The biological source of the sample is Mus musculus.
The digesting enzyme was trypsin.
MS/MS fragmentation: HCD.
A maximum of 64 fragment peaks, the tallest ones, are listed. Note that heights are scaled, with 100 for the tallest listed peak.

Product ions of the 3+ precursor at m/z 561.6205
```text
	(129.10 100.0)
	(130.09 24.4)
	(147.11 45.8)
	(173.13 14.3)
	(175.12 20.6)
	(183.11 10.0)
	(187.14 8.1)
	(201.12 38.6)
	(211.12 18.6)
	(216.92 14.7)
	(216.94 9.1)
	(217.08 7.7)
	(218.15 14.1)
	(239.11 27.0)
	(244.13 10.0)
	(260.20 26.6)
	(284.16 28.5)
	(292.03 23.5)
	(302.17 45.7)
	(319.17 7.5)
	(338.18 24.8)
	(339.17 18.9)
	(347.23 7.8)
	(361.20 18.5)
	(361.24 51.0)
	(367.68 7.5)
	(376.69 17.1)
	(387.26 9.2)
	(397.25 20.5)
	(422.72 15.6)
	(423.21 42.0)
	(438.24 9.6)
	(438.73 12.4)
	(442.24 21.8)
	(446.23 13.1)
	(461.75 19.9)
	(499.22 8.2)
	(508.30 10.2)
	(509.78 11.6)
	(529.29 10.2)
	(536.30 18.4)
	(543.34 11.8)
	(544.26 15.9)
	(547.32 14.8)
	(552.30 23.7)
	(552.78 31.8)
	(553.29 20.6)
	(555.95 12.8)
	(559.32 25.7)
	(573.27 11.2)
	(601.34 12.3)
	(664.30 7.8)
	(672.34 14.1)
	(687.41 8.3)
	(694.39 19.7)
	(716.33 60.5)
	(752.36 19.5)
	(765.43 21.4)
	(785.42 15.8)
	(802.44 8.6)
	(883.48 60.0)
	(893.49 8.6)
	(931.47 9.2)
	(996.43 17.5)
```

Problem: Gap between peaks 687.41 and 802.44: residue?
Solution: Difference 115.03, in line with aspartate (D) (residue mass 115.03).

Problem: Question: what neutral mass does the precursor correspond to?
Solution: The m/z less the proton mass (1.00728), all multiplied by 3, is 1681.840 Da.

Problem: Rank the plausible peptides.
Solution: REHLTDEDKLNNAK
Estimated confidence: almost certain, 99%
Competing matches: none found

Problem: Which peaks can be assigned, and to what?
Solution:
- 129.10: y1-H2O
- 147.11: y1
- 423.21: b3
- 201.12: y2-NH3
- 559.32: y5
- 130.09: y1-NH3
- 752.36: b6
- 536.30: b4
- 996.43: b8
- 376.69: b6++
- 785.42: y7-NH3
- 218.15: y2
- 446.23: y4
- 555.95: parent-NH3+++
- 508.30: a4
- 931.47: y8
- 802.44: y7
- 687.41: y6
- 319.17: b5++
- 367.68: b6-H2O++
Likely also present: EVQAFASNKK (2+, m/z 561.30): y5 547.32, y6 694.39, y7 765.43, y8 893.49